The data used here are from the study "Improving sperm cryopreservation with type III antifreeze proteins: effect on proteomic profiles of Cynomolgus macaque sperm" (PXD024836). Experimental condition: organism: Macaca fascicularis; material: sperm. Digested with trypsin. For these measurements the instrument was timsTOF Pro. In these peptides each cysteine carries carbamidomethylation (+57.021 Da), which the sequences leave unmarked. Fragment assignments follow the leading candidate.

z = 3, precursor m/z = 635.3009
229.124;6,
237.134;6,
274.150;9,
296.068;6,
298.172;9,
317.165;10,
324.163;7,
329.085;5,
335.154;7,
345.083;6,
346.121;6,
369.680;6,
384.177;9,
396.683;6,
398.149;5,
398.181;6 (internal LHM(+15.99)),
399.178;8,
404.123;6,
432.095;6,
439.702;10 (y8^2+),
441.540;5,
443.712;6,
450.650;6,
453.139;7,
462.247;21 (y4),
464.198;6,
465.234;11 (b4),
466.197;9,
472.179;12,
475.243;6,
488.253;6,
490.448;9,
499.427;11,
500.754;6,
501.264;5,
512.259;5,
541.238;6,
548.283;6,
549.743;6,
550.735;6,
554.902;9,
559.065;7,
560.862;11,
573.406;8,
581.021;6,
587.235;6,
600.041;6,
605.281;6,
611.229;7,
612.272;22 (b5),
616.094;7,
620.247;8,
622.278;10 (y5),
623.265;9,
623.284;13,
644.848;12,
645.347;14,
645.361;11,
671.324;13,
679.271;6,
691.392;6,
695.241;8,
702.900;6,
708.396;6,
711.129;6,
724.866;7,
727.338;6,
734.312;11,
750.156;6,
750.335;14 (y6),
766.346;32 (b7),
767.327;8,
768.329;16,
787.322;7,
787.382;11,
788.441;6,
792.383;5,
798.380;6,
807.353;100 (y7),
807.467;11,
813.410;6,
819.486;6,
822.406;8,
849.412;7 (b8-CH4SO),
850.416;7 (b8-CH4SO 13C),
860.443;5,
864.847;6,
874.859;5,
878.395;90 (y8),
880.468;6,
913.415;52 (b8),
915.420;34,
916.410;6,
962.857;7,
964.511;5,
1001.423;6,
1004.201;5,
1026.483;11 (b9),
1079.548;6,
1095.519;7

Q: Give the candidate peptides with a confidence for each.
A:
1. DVLHM(+15.99)PGFLAGQCDLSK - 99%